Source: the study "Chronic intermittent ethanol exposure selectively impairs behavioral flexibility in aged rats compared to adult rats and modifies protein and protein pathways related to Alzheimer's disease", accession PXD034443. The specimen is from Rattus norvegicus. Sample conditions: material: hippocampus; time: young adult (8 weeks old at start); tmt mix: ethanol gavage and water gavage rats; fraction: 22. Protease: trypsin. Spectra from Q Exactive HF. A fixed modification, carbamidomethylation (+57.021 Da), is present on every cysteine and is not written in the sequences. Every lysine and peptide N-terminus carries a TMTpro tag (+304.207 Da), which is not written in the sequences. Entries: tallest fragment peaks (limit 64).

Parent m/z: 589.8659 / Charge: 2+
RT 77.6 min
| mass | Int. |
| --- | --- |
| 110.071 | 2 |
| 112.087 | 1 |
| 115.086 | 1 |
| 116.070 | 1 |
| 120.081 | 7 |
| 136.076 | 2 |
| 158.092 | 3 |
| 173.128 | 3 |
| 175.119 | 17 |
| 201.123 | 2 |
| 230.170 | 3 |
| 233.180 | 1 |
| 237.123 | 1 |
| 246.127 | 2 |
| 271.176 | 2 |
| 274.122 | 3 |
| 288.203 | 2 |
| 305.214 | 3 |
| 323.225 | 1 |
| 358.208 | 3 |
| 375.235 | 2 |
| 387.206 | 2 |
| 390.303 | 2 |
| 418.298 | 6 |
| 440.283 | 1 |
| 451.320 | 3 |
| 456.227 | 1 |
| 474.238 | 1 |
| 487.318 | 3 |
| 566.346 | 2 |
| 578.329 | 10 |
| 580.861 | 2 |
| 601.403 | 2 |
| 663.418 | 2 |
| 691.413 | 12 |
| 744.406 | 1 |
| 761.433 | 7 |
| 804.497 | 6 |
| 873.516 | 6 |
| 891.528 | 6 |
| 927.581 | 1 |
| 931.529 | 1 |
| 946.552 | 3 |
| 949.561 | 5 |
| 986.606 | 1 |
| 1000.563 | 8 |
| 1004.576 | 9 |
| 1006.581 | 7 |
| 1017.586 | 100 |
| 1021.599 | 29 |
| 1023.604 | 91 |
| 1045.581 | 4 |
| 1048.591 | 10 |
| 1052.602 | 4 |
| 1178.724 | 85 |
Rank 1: ICLLSLR
Confidence: 99%
Mods: only the fixed ones; Molecular formula: C46[13C]7H96N12[15N]2O13S; Calculated mass: 1177.7178 Da; Mass error: -0.4 ppm; Share of listed intensity explained: 37%; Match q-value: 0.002; From protein: Protein PALS1 (Pals1, B4F7E7); Location: 572-578; Stretches of unproven order: none
Peaks accounted for: imm. R-NH3 at 112.087, y1-NH3 at 158.092, y1 at 175.119, y2-NH3 at 271.176, y2 at 288.203, cleaved tag at 305.214, y3-NH3 at 358.208, y3 at 375.235, a1 at 390.303, b1 at 418.298, b2 at 578.329, p-H2O++ at 580.861, y5 at 601.403, a3 at 663.418, b3 at 691.413, y6-NH3 at 744.406, y6 at 761.433, b4 at 804.497, b5-H2O at 873.516, b5 at 891.528, b6-H2O at 986.606, p at 1178.724